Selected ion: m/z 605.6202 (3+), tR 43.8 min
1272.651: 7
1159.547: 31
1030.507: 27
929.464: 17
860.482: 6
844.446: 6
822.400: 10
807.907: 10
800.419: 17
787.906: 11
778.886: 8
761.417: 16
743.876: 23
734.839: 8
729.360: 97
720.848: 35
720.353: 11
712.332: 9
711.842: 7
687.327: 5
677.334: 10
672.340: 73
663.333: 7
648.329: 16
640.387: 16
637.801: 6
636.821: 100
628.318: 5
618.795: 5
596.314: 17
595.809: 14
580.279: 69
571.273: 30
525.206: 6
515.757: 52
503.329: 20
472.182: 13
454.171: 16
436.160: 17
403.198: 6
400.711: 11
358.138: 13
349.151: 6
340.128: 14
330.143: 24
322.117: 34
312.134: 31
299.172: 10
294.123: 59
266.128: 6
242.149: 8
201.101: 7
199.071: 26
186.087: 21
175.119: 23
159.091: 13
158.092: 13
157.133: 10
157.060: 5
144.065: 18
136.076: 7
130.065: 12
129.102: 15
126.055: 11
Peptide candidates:
1. [Acetyl]-EWNALETEC[Carbamidomethyl]HSLKR (99%)
Modified residues: acetylation on the N-terminus and carbamidomethylation on C9
Molecular formula: C77H119N23O26S
Theoretical neutral mass: 1813.8417 Da
Share of listed intensity explained: 64%
Order not shown by the fragments: S11-K13
Marked peaks: 144.07: a1, 158.09: y1-NH3, 159.09: immonium W, 175.12: y1, 186.09: int NA, 299.17: int NAL, 330.14: a2, 340.13: b2-H2O, 358.14: b2, 400.71: y6 2+, 454.17: b3-H2O, 472.18: b3, 503.33: y4, 515.76: y8 2+, 525.21: b4-H2O, 571.27: y9-H2O 2+, 580.28: y9 2+, 636.82: y10 2+, 640.39: y5, 663.33: y11-H2O 2+, 672.34: y11 2+, 720.35: y12-H2O 2+, 720.85: y12-NH3 2+, 729.36: y12 2+, 800.42: y6, 822.40: y13 2+, 929.46: y7, 1030.51: y8, 1159.55: y9

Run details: The sample was sourced from Homo sapiens. Peptides were produced with trypsin as the protease. Fragmentation mode: HCD.